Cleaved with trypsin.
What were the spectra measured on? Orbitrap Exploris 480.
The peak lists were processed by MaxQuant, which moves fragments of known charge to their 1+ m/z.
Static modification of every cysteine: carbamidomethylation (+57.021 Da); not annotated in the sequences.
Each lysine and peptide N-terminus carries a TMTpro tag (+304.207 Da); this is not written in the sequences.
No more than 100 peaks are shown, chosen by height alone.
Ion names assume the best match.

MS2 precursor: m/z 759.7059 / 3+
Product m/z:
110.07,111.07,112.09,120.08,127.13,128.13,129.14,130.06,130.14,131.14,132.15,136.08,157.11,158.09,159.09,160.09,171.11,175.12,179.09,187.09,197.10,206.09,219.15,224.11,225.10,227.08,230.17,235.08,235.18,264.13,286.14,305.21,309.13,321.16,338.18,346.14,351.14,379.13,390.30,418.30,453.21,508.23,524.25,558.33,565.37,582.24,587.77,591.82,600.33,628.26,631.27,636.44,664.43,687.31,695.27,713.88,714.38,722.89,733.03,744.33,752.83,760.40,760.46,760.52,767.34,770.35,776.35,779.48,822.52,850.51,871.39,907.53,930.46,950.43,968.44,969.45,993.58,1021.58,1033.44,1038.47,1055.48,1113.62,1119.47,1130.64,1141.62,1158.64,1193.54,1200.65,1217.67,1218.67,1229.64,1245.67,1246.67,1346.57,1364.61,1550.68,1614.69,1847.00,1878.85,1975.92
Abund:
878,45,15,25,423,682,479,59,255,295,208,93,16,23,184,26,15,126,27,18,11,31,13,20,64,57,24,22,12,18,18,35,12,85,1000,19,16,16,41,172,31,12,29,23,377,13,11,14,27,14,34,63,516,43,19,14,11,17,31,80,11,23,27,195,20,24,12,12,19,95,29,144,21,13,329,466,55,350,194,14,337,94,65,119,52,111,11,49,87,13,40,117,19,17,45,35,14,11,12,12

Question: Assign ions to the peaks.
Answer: y1 (175.12), y2 (338.18), y3 (453.21), y4 (524.25), y5 (687.31), y9 (1119.47), b1 (418.30), b2 (565.37), b3 (664.43), b4 (850.51), b5 (907.53), b6 (1021.58), b7 (1158.64), b8 (1245.67), y1-H2O (157.11), y1-NH3 (158.09), y2-NH3 (321.16), y6-CH4SO (770.35), y7-CH4SO (871.39), y8-CH4SO (968.44), y9-CH4SO (1055.48), a1 (390.30), a3 (636.44), a4 (822.52), a6 (993.58), a7 (1130.64), a8 (1217.67), HS-CO internal (197.10), HS internal (225.10), SPT internal (286.14), GNH internal (309.13), PTM[Oxidation] internal (346.14), PTM[Oxidation]YAD internal (695.27), Imm-H (110.07), Imm-R-NH3 (112.09), Imm-F (120.08), Imm-Y (136.08), Imm-W (159.09), whole tag (305.21), reporter ion (127.13), reporter ion (128.13), reporter ion (129.14), reporter ion (130.14), reporter ion (131.14), reporter ion (132.15), Imm-H iso1 (111.07), Imm-W iso1 (160.09), a8 iso1 (1218.67), b8 iso1 (1246.67)

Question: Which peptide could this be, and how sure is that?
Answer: LFVWGNHSPTM[Oxidation]YADYR, probability 99%

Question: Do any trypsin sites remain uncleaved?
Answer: No, none.

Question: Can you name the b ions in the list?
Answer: b1, b2, b3, b4, b5, b6, b7 and b8.